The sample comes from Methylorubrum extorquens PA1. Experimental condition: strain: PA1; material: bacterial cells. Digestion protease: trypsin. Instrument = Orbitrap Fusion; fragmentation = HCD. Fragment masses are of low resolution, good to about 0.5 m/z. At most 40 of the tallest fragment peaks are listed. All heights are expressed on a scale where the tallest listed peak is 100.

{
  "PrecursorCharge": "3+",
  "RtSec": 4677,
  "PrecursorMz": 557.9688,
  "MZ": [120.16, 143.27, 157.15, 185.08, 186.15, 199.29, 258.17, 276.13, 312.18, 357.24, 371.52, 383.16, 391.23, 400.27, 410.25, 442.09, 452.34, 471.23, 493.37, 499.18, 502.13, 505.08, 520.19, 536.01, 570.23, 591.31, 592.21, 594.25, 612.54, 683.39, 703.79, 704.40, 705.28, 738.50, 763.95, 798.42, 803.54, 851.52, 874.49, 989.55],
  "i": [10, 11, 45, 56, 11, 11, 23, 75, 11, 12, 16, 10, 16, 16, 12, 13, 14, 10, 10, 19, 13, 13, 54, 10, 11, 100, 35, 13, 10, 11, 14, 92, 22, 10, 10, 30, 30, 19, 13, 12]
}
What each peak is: 157.15 (a_2 or y_1-H2O), 185.08 (b_2), 258.17 (y_2-H2O), 276.13 (y_2), 357.24 (b_4), 391.23 (y_3), 452.34 (b_5-H2O), 520.19 (y_4), 591.31 (y_5), 592.21 (y_5 M+1), 612.54 (b_7), 683.39 (b_8), 704.40 (y_6), 705.28 (y_6 M+1), 798.42 (b_9), 803.54 (y_7), 851.52 (b_10-H2O), 874.49 (y_8), 989.55 (y_9)
Candidate: ALATLAAADAVLAEDTR
Certainty: almost certain, 99%
Elemental formula: C71H122N20O26
Monoisotopic mass: 1670.8839 Da
Bonds covered: 11 of 16
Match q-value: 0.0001
Residues the ladder does not order: A1-L2, A3-T4, L5-A7, T16-R17